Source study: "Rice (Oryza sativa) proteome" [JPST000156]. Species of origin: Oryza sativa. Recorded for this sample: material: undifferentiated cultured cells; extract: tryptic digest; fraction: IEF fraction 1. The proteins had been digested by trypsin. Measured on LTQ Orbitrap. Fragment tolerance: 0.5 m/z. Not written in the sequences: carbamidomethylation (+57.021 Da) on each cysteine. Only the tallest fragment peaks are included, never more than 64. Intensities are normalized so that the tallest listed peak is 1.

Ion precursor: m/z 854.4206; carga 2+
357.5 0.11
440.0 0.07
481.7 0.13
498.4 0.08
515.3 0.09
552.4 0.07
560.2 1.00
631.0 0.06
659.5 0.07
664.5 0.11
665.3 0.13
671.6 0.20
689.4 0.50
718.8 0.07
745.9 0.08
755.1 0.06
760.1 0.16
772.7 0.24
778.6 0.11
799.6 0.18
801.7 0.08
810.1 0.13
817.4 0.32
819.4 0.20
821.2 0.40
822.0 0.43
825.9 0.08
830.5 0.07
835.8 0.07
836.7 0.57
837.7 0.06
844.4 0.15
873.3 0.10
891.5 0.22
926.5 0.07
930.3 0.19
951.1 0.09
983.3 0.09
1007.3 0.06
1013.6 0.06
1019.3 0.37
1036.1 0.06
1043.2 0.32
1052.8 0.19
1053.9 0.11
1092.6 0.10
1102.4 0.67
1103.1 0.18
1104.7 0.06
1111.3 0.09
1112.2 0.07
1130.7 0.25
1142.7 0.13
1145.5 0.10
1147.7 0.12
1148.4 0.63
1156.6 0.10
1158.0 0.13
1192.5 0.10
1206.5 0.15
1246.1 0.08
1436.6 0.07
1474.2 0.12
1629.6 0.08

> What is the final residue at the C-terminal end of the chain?
It is lysine (K).

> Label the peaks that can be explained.
- 560.2: y_5
- 665.3: b_6
- 689.4: y_6
- 718.8: y_12²⁺
- 817.4: y_7
- 873.3: b_8-H2O
- 891.5: b_8
- 930.3: y_8
- 1019.3: b_9
- 1043.2: y_9
- 1148.4: b_10
- 1206.5: y_10
- 1436.6: y_12

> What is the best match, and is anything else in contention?
1. SLAETYLLQEPDNSK | very high, 99%

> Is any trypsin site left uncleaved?
None.